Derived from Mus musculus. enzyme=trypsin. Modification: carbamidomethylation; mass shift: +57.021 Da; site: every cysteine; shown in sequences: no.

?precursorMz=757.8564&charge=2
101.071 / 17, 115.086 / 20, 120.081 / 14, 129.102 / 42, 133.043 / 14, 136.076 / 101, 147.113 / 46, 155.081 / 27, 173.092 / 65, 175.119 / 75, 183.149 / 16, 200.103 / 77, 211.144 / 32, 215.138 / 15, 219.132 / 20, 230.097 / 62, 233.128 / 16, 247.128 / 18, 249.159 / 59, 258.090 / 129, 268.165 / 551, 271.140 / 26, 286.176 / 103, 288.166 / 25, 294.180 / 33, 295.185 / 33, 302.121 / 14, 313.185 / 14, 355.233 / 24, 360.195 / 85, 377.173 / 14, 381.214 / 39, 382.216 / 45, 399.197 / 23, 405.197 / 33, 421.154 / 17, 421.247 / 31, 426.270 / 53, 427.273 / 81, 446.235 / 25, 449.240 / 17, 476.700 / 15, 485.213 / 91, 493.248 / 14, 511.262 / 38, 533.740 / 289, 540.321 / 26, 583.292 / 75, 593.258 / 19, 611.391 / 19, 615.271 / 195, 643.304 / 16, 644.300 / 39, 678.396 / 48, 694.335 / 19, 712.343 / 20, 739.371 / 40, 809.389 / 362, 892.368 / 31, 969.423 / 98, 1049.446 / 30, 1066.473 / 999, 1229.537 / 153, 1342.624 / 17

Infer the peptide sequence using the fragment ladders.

The precursor ion at m/z 757.8564 carries charge 2+, so its neutral mass is 1513.698 Da.

y-ion ladder, read starting at the C-terminus, from H2O plus a proton (19.018):
y1 175.119: +156.101 = R
y? 446.235: +271.116 = possibly D + R (order not shown)
y? 583.292: +137.057 = H
y? 712.343: +129.051 = E
y? 809.389: +97.046 = P
y? 969.423: +160.034 = C(+57.02)
y? 1066.473: +97.050 = P
y? 1229.537: +163.064 = Y
y? 1342.624: +113.087 = L/I
Beyond the last y ion, up to the whole peptide (MH+): 172.08 = possibly A + T (order not shown)

In the b series, reading runs from the N-terminus and begins at a proton (1.007):
b2 173.092: +172.085 = possibly A + T (order not shown)
b3 286.176: +113.084 = L/I
b4 449.240: +163.064 = Y

The steps fix (172.085 Da)LYPCPEH(271.116 Da)R, where a mass stands for residues that they leave open. L is written for L/I.

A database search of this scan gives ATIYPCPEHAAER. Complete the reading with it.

172.085: AT, 172.085 by calculation
271.116: AAE, 271.117 by calculation
Peptide mass: 1513.698 Da (calculated).

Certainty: confident, 99%
Marked peaks: imm(C(cam)) 133.043, imm(Y) 136.076, b2-18 155.081, b2 173.092, y1 175.119, TI internal 215.138, PC-28 internal 230.097, PC internal 258.090, b3-18 268.165, b3 286.176, y7^2+ 405.197, YPC internal 421.154, a4 421.247, y4 446.235, b4 449.240, y8-17^2+ 476.700, y8^2+ 485.213, y9^2+ 533.740, y5 583.292, y10^2+ 615.271, y6 712.343, y7 809.389, y8 969.423, y9-17 1049.446, y9 1066.473, y10 1229.537, y11 1342.624